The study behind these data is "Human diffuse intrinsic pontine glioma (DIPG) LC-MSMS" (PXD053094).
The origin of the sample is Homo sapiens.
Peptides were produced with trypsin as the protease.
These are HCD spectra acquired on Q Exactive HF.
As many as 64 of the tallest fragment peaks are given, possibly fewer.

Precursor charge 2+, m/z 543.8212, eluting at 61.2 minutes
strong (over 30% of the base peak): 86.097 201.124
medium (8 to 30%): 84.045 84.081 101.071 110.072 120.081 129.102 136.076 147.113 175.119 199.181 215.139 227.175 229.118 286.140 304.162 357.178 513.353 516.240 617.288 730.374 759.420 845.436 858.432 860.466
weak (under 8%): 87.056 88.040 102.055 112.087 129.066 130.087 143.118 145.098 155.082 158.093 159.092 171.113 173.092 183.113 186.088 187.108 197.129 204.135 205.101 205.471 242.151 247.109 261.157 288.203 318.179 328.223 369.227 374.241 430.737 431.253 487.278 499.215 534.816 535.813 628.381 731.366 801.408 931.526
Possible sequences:
- LLTMDPIKR (prob. 0.99)
Intensity explained: 40% | Bonds covered: 6 of 8 | From protein: Cyclin-dependent kinase 8 (CDK8, P49336) | Residues: 315-323 | Order taken from the database: P6-K8
Explained peaks:
84.081 → K-NH3 immonium
86.097 → L/I immonium
88.040 → D immonium
112.087 → R-NH3 immonium
158.093 → y1-NH3
175.119 → y1
199.181 → a2
227.175 → b2
328.223 → b3
430.737 → y7++
487.278 → y8++
513.353 → y4
534.816 → precursor-H2O++
628.381 → y5
759.420 → y6
860.466 → y7